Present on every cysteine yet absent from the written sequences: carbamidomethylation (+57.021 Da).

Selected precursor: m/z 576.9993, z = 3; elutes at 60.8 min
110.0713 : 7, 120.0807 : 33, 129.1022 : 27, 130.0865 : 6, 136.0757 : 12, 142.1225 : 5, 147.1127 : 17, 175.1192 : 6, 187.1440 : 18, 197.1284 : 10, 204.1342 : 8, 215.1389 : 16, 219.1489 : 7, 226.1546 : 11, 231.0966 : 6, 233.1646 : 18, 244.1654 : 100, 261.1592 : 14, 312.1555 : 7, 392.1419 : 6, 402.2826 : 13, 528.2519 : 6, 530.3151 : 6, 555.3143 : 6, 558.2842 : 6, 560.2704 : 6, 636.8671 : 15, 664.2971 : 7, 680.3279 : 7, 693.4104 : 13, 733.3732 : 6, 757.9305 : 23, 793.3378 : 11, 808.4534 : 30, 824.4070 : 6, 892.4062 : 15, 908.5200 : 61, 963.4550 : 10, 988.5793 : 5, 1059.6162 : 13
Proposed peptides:
1. ITEINVAETLKDVRK	0.99
Molecular formula: C75H133N21O25
Precursor error: -1.2 ppm
Bonds covered: 8 of 14
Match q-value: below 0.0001
Ion assignments: y1 147.1127 | y3 402.2826 | y8 988.5793 | y9 1059.6162 | y9^2+ 530.3151 | y11^2+ 636.8671 | y12^2+ 693.4104 | y13^2+ 757.9305 | y14^2+ 808.4534 | b2 215.1389 | y1-H2O 129.1022 | y1-NH3 130.0865 | b2-H2O 197.1284 | a2 187.1440

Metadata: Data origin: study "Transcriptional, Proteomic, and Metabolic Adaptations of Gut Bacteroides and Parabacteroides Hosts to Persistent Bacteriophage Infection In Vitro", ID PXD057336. Proteins were cut into peptides with trypsin. Fragmentation: HCD; instrument: Orbitrap Exploris 480.